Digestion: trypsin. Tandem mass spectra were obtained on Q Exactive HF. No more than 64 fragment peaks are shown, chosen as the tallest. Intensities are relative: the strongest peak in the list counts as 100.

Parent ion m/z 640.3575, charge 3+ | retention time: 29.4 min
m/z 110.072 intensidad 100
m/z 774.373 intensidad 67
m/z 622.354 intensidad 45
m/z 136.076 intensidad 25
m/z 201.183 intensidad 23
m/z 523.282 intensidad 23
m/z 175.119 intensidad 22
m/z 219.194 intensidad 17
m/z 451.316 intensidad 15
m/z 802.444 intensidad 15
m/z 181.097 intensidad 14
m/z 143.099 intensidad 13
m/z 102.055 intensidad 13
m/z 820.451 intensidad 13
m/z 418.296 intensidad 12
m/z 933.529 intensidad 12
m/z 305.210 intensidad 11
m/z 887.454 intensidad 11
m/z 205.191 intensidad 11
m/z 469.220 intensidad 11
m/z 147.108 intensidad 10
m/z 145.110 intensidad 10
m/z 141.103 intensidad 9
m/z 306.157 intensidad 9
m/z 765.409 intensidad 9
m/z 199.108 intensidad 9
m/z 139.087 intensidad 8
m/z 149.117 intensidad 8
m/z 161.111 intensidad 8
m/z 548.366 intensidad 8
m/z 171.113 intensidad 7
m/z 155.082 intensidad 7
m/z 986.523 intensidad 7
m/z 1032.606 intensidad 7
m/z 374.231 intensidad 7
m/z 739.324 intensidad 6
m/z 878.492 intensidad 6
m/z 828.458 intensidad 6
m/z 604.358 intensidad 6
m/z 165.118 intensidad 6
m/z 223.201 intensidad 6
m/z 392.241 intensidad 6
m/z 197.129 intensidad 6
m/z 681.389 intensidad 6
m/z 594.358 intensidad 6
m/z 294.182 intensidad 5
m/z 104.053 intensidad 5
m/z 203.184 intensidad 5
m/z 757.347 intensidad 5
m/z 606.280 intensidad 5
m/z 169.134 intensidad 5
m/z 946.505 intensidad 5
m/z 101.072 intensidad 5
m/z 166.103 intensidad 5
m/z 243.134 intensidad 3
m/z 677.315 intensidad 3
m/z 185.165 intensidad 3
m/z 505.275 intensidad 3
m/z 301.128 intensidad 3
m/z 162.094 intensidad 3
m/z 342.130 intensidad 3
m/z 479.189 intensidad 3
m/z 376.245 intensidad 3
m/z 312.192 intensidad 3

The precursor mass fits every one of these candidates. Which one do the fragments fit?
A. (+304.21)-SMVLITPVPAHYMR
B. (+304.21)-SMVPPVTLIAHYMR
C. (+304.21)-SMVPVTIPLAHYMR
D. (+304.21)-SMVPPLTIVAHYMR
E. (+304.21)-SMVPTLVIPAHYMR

E, (+304.21)-SMVPTLVIPAHYMR.

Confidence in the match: very strong, 99%
Annotation: 104.053 imm(M), 110.072 imm(H), 136.076 imm(Y), 169.134 int(VP-CO), 171.113 int(PT-CO), 175.119 y1, 181.097 int(PT-H2O), 197.129 int(VP), 199.108 int(PT), 294.182 int(PTL-H2O), 301.128 int(HY), 305.210 whole tag, 306.157 y2, 312.192 int(PTL), 392.241 b1, 469.220 y3, 505.275 b2-H2O, 523.282 b2, 594.358 a3, 606.280 y4, 622.354 b3, 677.315 y5, 757.347 y6-NH3, 774.373 y6, 802.444 b5-H2O, 820.451 b5, 887.454 y7, 933.529 b6, 986.523 y8, 1032.606 b7